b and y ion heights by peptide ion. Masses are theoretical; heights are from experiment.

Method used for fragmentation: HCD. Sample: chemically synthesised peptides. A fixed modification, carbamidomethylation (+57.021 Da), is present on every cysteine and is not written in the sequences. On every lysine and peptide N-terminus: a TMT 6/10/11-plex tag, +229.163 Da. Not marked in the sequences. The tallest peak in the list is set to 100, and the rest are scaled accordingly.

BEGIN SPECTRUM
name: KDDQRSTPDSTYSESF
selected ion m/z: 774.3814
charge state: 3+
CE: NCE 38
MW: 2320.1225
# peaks
166.0863 (100) [y1] 253.1183 (86) [y2] 294.2177 (2) [b1++] 351.7312 (20) [b2++] 382.1609 (1) [y3] 409.2446 (48) [b3++]
473.2739 (2) [b4++] 551.3245 (5) [b5++] 587.4281 (4) [b1] 594.8405 (2) [b6++] 645.3643 (5) [b7++] 702.4550 (10) [b2]
751.4042 (44) [b9++] 794.9202 (9) [b10++] 817.4820 (29) [b3] 845.4440 (22) [b11++] 926.9757 (11) [b12++] 970.4917 (8) [b13++]
1035.0131 (9) [b14++] 1078.5291 (1) [b15++]
END SPECTRUM

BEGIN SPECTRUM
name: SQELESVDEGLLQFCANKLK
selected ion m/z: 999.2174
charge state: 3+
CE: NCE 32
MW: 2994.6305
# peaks
317.2022 (33) [b1] 376.2757 (100) [y1] 423.8125 (16) [y3++] 445.2608 (23) [b2] 480.8340 (21) [y4++] 489.3598 (44) [y2]
516.3525 (18) [y5++] 574.3034 (57) [b3] 596.3679 (31) [y6++] 669.9020 (38) [y7++] 687.3875 (42) [b4] 733.9313 (46) [y8++]
790.4734 (35) [y9++] 816.4301 (73) [b5] 846.6177 (20) [y3] 847.0154 (5) [y10++] 875.5261 (29) [y11++] 903.4621 (40) [b6]
940.0474 (41) [y12++] 960.6606 (26) [y4] 997.5609 (16) [y13++] 1002.5305 (33) [b7] 1031.6978 (27) [y5] 1090.6111 (15) [y15++]
1117.5575 (50) [b8] 1191.7284 (33) [y6] 1246.6001 (19) [b9] 1254.1462 (9) [b18++] 1303.6215 (28) [b10] 1310.6882 (9) [b19++]
1338.7968 (31) [y7] 1416.7056 (14) [b11] 1466.8553 (8) [y8] 1529.7897 (6) [b12]
END SPECTRUM

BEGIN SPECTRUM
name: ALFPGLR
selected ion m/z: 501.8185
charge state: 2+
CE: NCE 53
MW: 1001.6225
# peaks
175.1190 (63) [y1] 288.2030 (4) [y2] 301.2073 (100) [b1] 345.2245 (2) [y3] 414.2914 (84) [b2] 442.2773 (17) [y4]
561.3598 (36) [b3] 589.3456 (3) [y5] 658.4125 (1) [b4] 702.4297 (2) [y6] 715.4340 (3) [b5]
END SPECTRUM

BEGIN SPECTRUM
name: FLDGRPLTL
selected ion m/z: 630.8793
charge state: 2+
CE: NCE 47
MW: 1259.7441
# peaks
132.1019 (9) [y1] 233.1496 (32) [y2] 346.2336 (3) [y3] 377.2386 (84) [b1] 409.7397 (13) [b5++] 443.2864 (20) [y4]
458.2661 (3) [b6++] 490.3227 (53) [b2] 605.3496 (100) [b3] 656.4090 (90) [y6] 662.3711 (32) [b4] 771.4359 (11) [y7]
884.5200 (7) [y8]
END SPECTRUM

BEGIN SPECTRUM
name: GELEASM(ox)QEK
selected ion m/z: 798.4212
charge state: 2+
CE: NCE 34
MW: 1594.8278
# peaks
287.1917 (22) [b1] 376.2757 (90) [y1] 416.2343 (95) [b2] 505.3183 (35) [y2] 529.3184 (41) [b3] 633.3769 (37) [y3]
658.3609 (100) [b4] 729.3980 (51) [b5] 780.4123 (15) [y4] 816.4301 (34) [b6] 867.4443 (11) [y5] 938.4814 (16) [y6]
963.4655 (6) [b7] 1067.5240 (8) [y7] 1091.5240 (5) [b8] 1180.6082 (8) [y8] 1220.5667 (11) [b9]
END SPECTRUM

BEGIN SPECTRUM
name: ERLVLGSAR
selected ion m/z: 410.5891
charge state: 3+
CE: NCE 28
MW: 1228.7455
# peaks
167.0977 (1) [y3++] 175.1190 (56) [y1] 246.1561 (5) [y2] 252.1505 (16) [y5++] 258.1606 (83) [b2++] 314.7026 (14) [b3++]
333.1881 (8) [y3] 358.2267 (2) [y7++] 359.2128 (9) [b1] 364.2368 (18) [b4++] 390.2096 (100) [y4] 420.7789 (12) [b5++]
436.2773 (24) [y8++] 449.2896 (16) [b6++] 492.8056 (57) [b7++] 503.2936 (74) [y5] 515.3139 (4) [b2] 528.3242 (66) [b8++]
602.3621 (14) [y6] 715.4461 (13) [y7] 984.6039 (2) [b7]
END SPECTRUM

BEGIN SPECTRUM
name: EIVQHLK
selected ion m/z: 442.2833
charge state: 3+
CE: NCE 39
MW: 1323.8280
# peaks
313.7130 (18) [y3++] 359.2128 (49) [b1] 376.2757 (100) [y1] 418.7450 (7) [b5++] 472.2969 (87) [b2] 489.3598 (92) [y2]
571.3653 (66) [b3] 626.4187 (19) [y3] 699.4238 (44) [b4] 754.4773 (2) [y4] 836.4828 (2) [b5]
END SPECTRUM

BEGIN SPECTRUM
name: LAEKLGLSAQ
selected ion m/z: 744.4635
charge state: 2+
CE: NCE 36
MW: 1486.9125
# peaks
147.0764 (26) [y1] 218.1135 (11) [y2] 305.1456 (5) [y3] 343.2543 (35) [b1] 414.2914 (15) [b2] 475.2511 (3) [y5]
507.3416 (25) [b5++] 535.8524 (56) [b6++] 543.3340 (18) [b3] 592.3943 (58) [b7++] 635.9104 (100) [b8++] 671.4290 (71) [b9++]
900.5919 (12) [b4] 945.5930 (10) [y7] 1013.6760 (6) [b5] 1070.6974 (5) [b6] 1074.6356 (10) [y8] 1145.6727 (16) [y9]
1183.7815 (4) [b7] 1270.8135 (3) [b8] 1341.8506 (4) [b9]
END SPECTRUM

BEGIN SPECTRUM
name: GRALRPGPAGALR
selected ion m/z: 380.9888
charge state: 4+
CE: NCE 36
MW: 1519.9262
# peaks
175.1190 (100) [y1] 222.1500 (13) [b2++] 257.6686 (5) [b3++] 287.1917 (5) [b1] 288.2030 (13) [y2] 292.6794 (8) [y6++]
313.2013 (7) [b7+++] 314.2106 (7) [b4++] 359.2401 (12) [y3] 388.2384 (20) [b10+++] 411.9174 (13) [b11+++] 412.2545 (13) [y12+++]
416.2616 (70) [y4] 449.6121 (3) [b12+++] 487.2987 (67) [y5] 504.3091 (5) [y10++] 517.8246 (3) [b8++] 539.8276 (13) [y11++]
581.8539 (20) [b10++] 584.3515 (17) [y6] 617.3725 (8) [b11++] 617.8782 (5) [y12++] 641.3729 (15) [y7] 738.4257 (15) [y8]
END SPECTRUM